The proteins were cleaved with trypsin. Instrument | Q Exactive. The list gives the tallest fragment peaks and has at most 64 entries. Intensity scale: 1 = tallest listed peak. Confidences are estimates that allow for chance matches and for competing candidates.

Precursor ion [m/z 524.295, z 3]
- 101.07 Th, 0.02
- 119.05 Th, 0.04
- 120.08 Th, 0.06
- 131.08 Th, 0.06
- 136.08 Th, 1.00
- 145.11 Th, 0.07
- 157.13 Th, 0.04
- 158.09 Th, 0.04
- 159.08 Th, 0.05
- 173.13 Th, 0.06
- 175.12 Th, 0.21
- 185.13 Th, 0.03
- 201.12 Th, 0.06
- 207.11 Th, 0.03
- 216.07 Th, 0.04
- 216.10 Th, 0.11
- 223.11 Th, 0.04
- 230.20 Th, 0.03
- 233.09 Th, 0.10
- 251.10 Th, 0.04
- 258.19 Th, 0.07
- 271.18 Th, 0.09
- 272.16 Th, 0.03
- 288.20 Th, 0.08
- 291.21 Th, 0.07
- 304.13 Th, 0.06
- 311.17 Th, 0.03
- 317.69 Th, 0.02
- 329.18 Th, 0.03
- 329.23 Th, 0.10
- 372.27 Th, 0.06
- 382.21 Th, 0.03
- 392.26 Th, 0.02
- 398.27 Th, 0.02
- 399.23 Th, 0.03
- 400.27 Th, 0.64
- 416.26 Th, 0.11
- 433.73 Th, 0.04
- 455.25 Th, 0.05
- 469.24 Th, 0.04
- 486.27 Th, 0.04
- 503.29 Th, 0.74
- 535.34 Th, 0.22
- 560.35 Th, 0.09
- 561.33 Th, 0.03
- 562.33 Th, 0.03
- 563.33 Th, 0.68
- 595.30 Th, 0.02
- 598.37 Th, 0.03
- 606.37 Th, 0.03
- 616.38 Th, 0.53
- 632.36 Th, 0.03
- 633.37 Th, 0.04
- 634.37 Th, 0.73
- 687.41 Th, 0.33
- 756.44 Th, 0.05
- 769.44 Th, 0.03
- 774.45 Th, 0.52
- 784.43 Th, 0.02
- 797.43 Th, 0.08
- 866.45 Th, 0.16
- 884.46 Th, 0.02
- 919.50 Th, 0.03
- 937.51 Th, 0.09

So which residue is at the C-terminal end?
Arginine, i.e. R.

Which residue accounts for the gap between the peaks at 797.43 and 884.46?
A gap of 87.03 fits serine (S), residue mass 87.03.

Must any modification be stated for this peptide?
Yes, the peptide has an iTRAQ 4-plex tag on the N-terminus.

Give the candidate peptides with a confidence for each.
[iTRAQ4plex]-IAAYAYSALSQIR [very high]

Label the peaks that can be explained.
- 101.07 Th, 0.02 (imm Q)
- 119.05 Th, 0.04 (?)
- 120.08 Th, 0.06 (?)
- 131.08 Th, 0.06 (SA-CO internal)
- 136.08 Th, 1.00 (imm Y)
- 145.11 Th, 0.07 (tag ion)
- 157.13 Th, 0.04 (AL-CO internal)
- 158.09 Th, 0.04 (y1-NH3)
- 159.08 Th, 0.05 (SA internal)
- 173.13 Th, 0.06 (LS-CO internal)
- 175.12 Th, 0.21 (y1)
- 185.13 Th, 0.03 (AL internal)
- 201.12 Th, 0.06 (LS internal)
- 207.11 Th, 0.03 (?)
- 216.07 Th, 0.04 (?)
- 216.10 Th, 0.11 (SQ internal)
- 223.11 Th, 0.04 (YS-CO internal)
- 230.20 Th, 0.03 (a1)
- 233.09 Th, 0.10 (YS-H2O internal)
- 251.10 Th, 0.04 (YS internal)
- 258.19 Th, 0.07 (b1)
- 271.18 Th, 0.09 (y2-NH3)
- 272.16 Th, 0.03 (SAL internal)
- 288.20 Th, 0.08 (y2)
- 291.21 Th, 0.07 (?)
- 304.13 Th, 0.06 (?)
- 311.17 Th, 0.03 (LSQ-H2O internal)
- 317.69 Th, 0.02 (?)
- 329.18 Th, 0.03 (LSQ internal)
- 329.23 Th, 0.10 (b2)
- 372.27 Th, 0.06 (a3)
- 382.21 Th, 0.03 (?)
- 392.26 Th, 0.02 (?)
- 398.27 Th, 0.02 (?)
- 399.23 Th, 0.03 (y3-NH3)
- 400.27 Th, 0.64 (b3)
- 416.26 Th, 0.11 (y3)
- 433.73 Th, 0.04 (?)
- 455.25 Th, 0.05 (?)
- 469.24 Th, 0.04 (?)
- 486.27 Th, 0.04 (y4-NH3)
- 503.29 Th, 0.74 (y4)
- 535.34 Th, 0.22 (a4)
- 560.35 Th, 0.09 (?)
- 561.33 Th, 0.03 (?)
- 562.33 Th, 0.03 (?)
- 563.33 Th, 0.68 (b4)
- 595.30 Th, 0.02 (?)
- 598.37 Th, 0.03 (y5-H2O)
- 606.37 Th, 0.03 (a5)
- 616.38 Th, 0.53 (y5)
- 632.36 Th, 0.03 (?)
- 633.37 Th, 0.04 (?)
- 634.37 Th, 0.73 (b5)
- 687.41 Th, 0.33 (y6)
- 756.44 Th, 0.05 (y7-H2O)
- 769.44 Th, 0.03 (a6)
- 774.45 Th, 0.52 (y7)
- 784.43 Th, 0.02 (?)
- 797.43 Th, 0.08 (b6)
- 866.45 Th, 0.16 (b7-H2O)
- 884.46 Th, 0.02 (b7)
- 919.50 Th, 0.03 (y8-H2O)
- 937.51 Th, 0.09 (y8)

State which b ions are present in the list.
b1, b2, b3, b4, b5, b6 and b7.

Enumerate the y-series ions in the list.
y1, y2, y3, y4, y5, y6, y7 and y8.

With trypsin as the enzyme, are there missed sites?
None present.

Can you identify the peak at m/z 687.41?
m/z 687.41 is due to y6, that is, the last 6 residues (ALSQIR), charge 1+.